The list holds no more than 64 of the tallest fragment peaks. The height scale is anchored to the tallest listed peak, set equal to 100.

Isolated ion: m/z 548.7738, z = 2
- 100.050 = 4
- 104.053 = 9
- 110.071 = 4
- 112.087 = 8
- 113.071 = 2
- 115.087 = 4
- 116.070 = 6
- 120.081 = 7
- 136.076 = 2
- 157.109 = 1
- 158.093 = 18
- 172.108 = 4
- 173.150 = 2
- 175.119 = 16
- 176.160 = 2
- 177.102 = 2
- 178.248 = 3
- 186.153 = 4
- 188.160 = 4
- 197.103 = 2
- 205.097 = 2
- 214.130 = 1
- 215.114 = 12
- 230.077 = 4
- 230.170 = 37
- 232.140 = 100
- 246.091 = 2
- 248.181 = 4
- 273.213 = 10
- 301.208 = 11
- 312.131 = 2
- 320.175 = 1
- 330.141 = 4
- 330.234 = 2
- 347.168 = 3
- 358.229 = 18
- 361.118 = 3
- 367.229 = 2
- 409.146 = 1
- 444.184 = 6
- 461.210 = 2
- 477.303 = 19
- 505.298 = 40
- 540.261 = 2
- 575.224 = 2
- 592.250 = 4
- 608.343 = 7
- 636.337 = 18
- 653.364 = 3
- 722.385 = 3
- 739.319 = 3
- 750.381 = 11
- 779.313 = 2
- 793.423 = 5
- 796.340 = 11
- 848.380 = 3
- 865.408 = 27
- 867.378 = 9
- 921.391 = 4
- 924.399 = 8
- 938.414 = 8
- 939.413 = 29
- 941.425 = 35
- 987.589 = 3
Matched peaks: 104.053 -> Imm-M, 112.087 -> Imm-R-17, 120.081 -> Imm-F, 157.109 -> y1-18, 158.093 -> y1-17, 175.119 -> y1, 177.102 -> internal-GF-28, 205.097 -> internal-GF, 214.130 -> y2-18, 215.114 -> y2-17, 230.077 -> internal-ND, 230.170 -> tag ion, 232.140 -> y2, 246.091 -> internal-MN, 273.213 -> a1, 301.208 -> b1, 330.141 -> y3-17, 330.234 -> a2, 347.168 -> y3, 358.229 -> b2, 361.118 -> internal-MND, 444.184 -> y4-17, 461.210 -> y4, 477.303 -> a3, 505.298 -> b3, 540.261 -> prec-17^2+, 575.224 -> y5-17, 592.250 -> y5, 608.343 -> a4, 636.337 -> b4, 722.385 -> a5, 739.319 -> y6, 750.381 -> b5, 779.313 -> y7-17, 796.340 -> y7, 848.380 -> b6-17, 865.408 -> b6
Ranked matches: {"(tmt)-AGFMNDGR": 0.99}
Mass error: -0.3 ppm
Intensity explained: 73%
Cleavages seen: 7 of 7

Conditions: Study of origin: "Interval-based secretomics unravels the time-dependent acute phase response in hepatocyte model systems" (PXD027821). Sample origin: Homo sapiens. Sample conditions: material: secretome (cell culture supernatant). The proteins were cleaved with trypsin. The mass spectrometer used for acquisition was Q Exactive.